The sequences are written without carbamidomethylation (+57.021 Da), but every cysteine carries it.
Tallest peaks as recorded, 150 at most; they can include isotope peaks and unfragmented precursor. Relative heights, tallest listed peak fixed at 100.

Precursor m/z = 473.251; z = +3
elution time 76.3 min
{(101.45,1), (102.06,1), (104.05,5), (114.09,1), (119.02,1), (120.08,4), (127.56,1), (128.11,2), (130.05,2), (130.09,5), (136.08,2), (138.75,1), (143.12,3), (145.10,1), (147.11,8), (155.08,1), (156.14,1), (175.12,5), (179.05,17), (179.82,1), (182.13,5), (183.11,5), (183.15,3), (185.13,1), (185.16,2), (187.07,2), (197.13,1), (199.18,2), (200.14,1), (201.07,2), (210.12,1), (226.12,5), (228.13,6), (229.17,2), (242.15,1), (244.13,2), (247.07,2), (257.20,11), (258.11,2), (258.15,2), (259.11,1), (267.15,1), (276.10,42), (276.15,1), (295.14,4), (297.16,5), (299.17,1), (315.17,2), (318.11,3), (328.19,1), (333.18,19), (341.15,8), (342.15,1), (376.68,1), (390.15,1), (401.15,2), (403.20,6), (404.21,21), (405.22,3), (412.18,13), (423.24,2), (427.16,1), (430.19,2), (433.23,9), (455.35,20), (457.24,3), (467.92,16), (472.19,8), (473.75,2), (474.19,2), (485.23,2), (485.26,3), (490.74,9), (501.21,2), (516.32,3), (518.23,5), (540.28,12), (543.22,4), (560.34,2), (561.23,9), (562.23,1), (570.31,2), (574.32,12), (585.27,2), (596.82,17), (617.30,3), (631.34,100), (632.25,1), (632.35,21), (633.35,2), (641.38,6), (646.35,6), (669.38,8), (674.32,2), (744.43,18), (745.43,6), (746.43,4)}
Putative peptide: MDAATALIGGLAGEK
P(correct): 99%
Modified residues: none
Monoisotopic mass: 1416.7283 Da
Bond coverage: 9 of 14
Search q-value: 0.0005
From protein: Male fertility factor kl3 (kl-3, A8Y5B7)
Protein positions: 3449-3463
Identified fragments: 631.34 = y(7), 404.21 = y(4), 632.35 = y(7) isotope, 333.18 = y(3), 744.43 = y(8), 574.32 = y(6), 561.23 = b(6), 147.11 = y(1), 228.13 = internal-IGG, 745.43 = y(8) isotope, 226.12 = internal-AAT-H2O, 104.05 = immonium M, 130.09 = y(1)-NH3, 405.22 = y(4) isotope, 318.11 = b(3), 247.07 = b(2), 244.13 = internal-AAT, 674.32 = b(7), 315.17 = y(3)-H2O, 633.35 = y(7) 2nd isotope, 258.11 = internal-DAA, 258.15 = y(2)-H2O, 299.17 = internal-GGLA, 102.06 = immonium E, 242.15 = internal-GLA, 562.23 = b(6) isotope, 259.11 = internal-DAA isotope

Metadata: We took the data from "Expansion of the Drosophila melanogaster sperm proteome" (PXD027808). The analysed material came from Drosophila melanogaster. Sample conditions: strain: w1118; material: sperm from seminal vesicles; time: 7 days old; medium: cornmeal medium. Cleavage enzyme: trypsin. Run on Q Exactive.